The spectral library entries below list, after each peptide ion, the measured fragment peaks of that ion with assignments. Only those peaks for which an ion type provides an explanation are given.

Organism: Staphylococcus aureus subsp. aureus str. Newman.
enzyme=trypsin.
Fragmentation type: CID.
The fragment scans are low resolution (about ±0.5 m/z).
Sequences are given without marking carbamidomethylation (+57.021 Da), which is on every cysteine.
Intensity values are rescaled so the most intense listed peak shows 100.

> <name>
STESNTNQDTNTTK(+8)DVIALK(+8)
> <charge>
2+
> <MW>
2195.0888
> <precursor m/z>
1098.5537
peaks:
[339.31,13] y3,
[452.36,13] y4,
[551.38,32] y5,
[620.34,11] b6,
[666.40,32] y6,
[789.01,10] y14^2,
[802.65,18] y7,
[839.41,39] y15^2,
[862.37,23] b8,
[863.55,12] b8+i,
[896.50,24] y16^2,
[903.61,26] y8,
[931.30,40] y17-H2O^2,
[940.23,100] y17^2,
[959.41,9] b9-H2O,
[960.38,19] b9-NH3,
[977.53,21] b9,
[978.41,9] b9+i,
[1004.65,60] y9,
[1055.25,11] y19^2,
[1061.40,12] b10-NH3,
[1118.83,22] y10,
[1219.65,80] y11,
[1334.88,62] y12,
[1335.84,19] y12+i,
[1462.82,30] y13,
[1576.94,12] y14,
[1645.90,32] b15,
[1646.95,26] b15+i,
[1744.87,21] b16,
[1745.89,17] b16+i,
[1840.79,11] b17-NH3,
[1857.92,47] b17,
[1859.03,21] b17+i,
[1929.04,16] b18
Confidence: near certain, 99%

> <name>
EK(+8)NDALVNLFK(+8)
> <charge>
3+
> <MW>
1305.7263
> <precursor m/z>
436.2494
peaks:
[302.29,11] y2,
[314.82,30] y5^2,
[331.20,28] b6-H2O^2,
[371.27,61] y6^2,
[380.76,17] b7-H2O^2,
[389.70,23] b7^2,
[415.43,7] y3,
[529.42,75] y4,
[530.37,9] y4+i,
[548.35,47] b5-H2O,
[566.43,16] b5,
[628.50,100] y5,
[629.49,5] y5+i,
[661.42,36] b6-H2O,
[679.50,13] b6,
[741.60,29] y6
Confidence: near certain, 99%

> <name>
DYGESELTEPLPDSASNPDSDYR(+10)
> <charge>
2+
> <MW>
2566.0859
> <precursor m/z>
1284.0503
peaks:
[550.36,5] y4,
[663.38,3] b6-H2O,
[665.53,7] y5,
[681.36,4] b6,
[762.48,25] y6,
[794.47,5] b7,
[859.52,3] y7-NH3,
[876.55,12] y7,
[877.55,17] b8-H2O,
[895.69,5] b8,
[963.45,11] y8,
[964.60,4] y8+i,
[1006.50,29] b9-H2O,
[1007.62,5] b9-H2O+i,
[1024.50,19] b9,
[1025.47,14] b9+i,
[1034.63,8] y9,
[1035.65,4] y9+i,
[1121.72,12] y10 or b10,
[1216.66,4] b11-H2O,
[1217.78,13] y22-H2O^2,
[1234.61,16] b11,
[1235.72,15] b11+i,
[1315.73,3] y12-H2O,
[1333.66,58] y12,
[1334.76,38] y12+i,
[1525.96,5] y14-H2O,
[1533.83,5] b14,
[1543.75,89] y14,
[1544.79,100] y14+i,
[1654.93,16] y15-H2O,
[1655.92,11] y15-H2O+i,
[1672.78,8] y15,
[1673.75,16] b16-H2O,
[1691.95,4] b16,
[1692.99,5] b16+i,
[1773.93,16] y16,
[1774.97,21] y16+i,
[1788.95,6] b17-NH3,
[1805.93,9] b17,
[1806.86,8] b17+i,
[1869.90,3] y17-NH3
Confidence: near certain, 99%

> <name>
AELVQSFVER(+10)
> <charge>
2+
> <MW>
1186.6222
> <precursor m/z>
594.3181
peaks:
[185.17,4] y1,
[201.02,11] b2,
[314.16,40] y2 or b3,
[385.23,14] a4,
[413.24,33] y3 or b4,
[437.75,3] y7^2,
[494.21,32] y8^2,
[541.31,18] b5,
[558.92,4] y9^2,
[560.26,16] y4,
[585.21,24] parent-H2O^2,
[610.30,3] b6-H2O,
[647.36,55] y5,
[757.52,8] b7-H2O or y6-H2O,
[775.46,100] y6,
[874.51,42] y7,
[987.60,26] y8,
[1003.53,6] b9
Confidence: near certain, 99%